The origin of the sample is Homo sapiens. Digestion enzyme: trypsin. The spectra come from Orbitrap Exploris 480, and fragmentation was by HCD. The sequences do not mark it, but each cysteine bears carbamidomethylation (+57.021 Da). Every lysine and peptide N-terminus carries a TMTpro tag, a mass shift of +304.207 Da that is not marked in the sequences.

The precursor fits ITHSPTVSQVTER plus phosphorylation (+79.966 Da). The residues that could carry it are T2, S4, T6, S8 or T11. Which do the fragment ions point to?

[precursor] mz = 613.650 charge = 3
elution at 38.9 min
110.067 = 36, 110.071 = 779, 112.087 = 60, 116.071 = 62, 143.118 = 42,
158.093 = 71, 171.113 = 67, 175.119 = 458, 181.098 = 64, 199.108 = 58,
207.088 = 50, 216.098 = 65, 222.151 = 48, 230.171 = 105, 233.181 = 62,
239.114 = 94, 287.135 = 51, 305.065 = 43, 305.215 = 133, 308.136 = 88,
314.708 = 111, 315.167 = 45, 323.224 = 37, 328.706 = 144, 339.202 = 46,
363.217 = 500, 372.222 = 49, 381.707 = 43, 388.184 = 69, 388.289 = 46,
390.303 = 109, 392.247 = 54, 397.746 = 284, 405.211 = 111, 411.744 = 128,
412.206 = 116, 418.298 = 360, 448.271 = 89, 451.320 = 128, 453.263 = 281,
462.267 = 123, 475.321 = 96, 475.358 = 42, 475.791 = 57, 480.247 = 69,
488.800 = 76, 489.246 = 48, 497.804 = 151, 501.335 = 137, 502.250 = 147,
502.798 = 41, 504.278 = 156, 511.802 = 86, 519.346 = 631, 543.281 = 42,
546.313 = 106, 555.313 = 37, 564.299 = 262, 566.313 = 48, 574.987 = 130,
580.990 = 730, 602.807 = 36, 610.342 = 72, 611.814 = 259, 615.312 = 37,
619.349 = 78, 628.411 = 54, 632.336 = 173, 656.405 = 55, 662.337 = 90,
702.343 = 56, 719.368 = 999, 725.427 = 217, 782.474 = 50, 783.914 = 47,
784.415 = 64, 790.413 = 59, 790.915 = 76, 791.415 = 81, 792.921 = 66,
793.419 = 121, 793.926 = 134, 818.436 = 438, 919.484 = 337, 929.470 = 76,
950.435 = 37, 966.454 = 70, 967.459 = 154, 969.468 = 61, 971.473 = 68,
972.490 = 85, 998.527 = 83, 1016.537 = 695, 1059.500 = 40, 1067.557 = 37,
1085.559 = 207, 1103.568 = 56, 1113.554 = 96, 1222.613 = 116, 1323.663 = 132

When tested against b3++ at 328.706, b2 at 519.346 and b3 at 656.405, the placement at S4 holds and the placement at T2 does not. Putting the modification on S4 matches b4++ at 412.206, y8 at 919.484 and y9 at 1016.537; putting it on T6 does not. y6 at 719.368, y7 at 818.436 and y9 at 1016.537 will fit S4 but will not fit S8. site: S4 | peptide: ITHS[+79.9663]PTVSQVTER.

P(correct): 99%
Peak labels: 110.071 -> immonium H | 112.087 -> immonium R-NH3 | 158.093 -> y1-NH3 | 171.113 -> PT-CO internal | 175.119 -> y1 | 181.098 -> PT-H2O internal | 199.108 -> PT internal | 216.098 -> SQ internal | 239.114 -> TH internal | 287.135 -> y2-NH3 | 305.065 -> HS[+79.9663] internal | 305.215 -> tag ion | 315.167 -> VSQ internal | 328.706 -> b3++ | 363.217 -> b4-H3PO4++ | 388.184 -> y3-NH3 | 390.303 -> a1 | 405.211 -> y3 | 411.744 -> b5-H3PO4++ | 412.206 -> b4++ | 418.298 -> b1 | 462.267 -> b6-H3PO4++ | 501.335 -> b2-H2O | 502.250 -> b6-H2O++ | 504.278 -> y4 | 511.802 -> b7-H3PO4++ | 519.346 -> b2 | 543.281 -> y10-H3PO4++ | 555.313 -> b8-H3PO4++ | 580.990 -> parent-H3PO4+++ | 611.814 -> y11-H3PO4++ | 615.312 -> y5-NH3 | 619.349 -> b9-H3PO4++ | 628.411 -> a3 | 632.336 -> y5 | 656.405 -> b3 | 662.337 -> y12-H3PO4++ | 702.343 -> y6-NH3 | 719.368 -> y6 | 725.427 -> b4-H3PO4 | 818.436 -> y7 | 919.484 -> y8 | 998.527 -> y9-H2O | 1016.537 -> y9 | 1085.559 -> y10-H3PO4 | 1222.613 -> y11-H3PO4 | 1323.663 -> y12-H3PO4